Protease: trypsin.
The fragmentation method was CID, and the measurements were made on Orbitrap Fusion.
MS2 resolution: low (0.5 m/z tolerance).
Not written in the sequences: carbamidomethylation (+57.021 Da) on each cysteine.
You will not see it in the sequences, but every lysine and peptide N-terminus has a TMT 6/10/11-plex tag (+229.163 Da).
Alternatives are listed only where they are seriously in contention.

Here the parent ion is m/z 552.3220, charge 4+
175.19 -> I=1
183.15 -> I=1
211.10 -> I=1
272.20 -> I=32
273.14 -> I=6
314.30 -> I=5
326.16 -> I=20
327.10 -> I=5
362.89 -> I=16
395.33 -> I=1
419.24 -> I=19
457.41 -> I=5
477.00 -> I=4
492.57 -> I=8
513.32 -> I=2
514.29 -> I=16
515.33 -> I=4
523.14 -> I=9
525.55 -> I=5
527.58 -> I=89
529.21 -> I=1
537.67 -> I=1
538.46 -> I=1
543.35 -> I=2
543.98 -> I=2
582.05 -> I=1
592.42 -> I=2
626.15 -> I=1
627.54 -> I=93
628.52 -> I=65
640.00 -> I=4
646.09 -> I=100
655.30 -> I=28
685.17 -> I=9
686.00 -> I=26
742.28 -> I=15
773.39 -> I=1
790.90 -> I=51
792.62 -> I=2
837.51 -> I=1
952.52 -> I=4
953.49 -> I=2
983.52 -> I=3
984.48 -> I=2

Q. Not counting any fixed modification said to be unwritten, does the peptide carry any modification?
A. No, there is none to report.

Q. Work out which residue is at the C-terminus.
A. Arginine (R).

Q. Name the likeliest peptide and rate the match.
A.
1. AVNIPLDPLPGHPLRDPR, probability 0.99

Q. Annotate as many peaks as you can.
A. y2 at 272.20, y4 at 543.35, y9++ at 523.14, y12++ at 685.17, y12+++ at 457.41, y13++ at 742.28, y14++ at 790.90, y14+++ at 527.58, b3 at 514.29, b4 at 627.54, b4++ at 314.30, b5++ at 362.89, b7 at 952.52, b7++ at 477.00, b16+++ at 646.09, y11+++ or b6++ at 419.24, b3 isotope at 515.33

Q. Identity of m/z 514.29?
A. The ion b3 gives the peak at m/z 514.29; it corresponds to the first 3 residues (AVN), charge 1+.

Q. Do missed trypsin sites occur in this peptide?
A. missed=1; after R15.

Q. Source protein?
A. Zinc finger CCCH domain-containing protein 4 (ZC3H4, Q9UPT8), residues 936 to 953.

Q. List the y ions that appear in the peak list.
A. y2, y4, y9, y12, y13 and y14.